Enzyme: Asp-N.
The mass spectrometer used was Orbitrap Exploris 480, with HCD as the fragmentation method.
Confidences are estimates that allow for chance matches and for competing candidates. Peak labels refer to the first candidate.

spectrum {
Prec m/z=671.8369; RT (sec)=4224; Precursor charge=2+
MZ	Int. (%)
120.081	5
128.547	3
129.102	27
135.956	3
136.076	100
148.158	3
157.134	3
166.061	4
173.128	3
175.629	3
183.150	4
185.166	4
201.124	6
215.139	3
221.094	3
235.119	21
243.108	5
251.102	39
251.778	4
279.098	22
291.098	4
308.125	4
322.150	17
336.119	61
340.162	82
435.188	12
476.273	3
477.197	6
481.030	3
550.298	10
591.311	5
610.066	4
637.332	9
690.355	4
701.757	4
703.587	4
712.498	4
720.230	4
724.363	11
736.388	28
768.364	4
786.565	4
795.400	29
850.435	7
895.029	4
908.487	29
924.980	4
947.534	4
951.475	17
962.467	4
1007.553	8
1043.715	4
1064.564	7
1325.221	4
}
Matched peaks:
- 136.076: immonium Y
- 340.162: y3
- 336.119: b3
- 795.400: y8
- 908.487: y9
- 235.119: internal-PH
- 322.150: y3-H2O
- 435.188: b4
- 724.363: y7
- 550.298: y5
- 637.332: y6
- 1007.553: y10
- 243.108: y2
- 308.125: a3
- 221.094: internal-GY
ID: DGYVLASSPIPHS, probability 95%
Share of listed intensity explained: 60%; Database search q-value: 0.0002; Measured neutral mass: 1341.659 Da; Residues whose order the peaks leave open: D1-Y3, P9-I10, H12-S13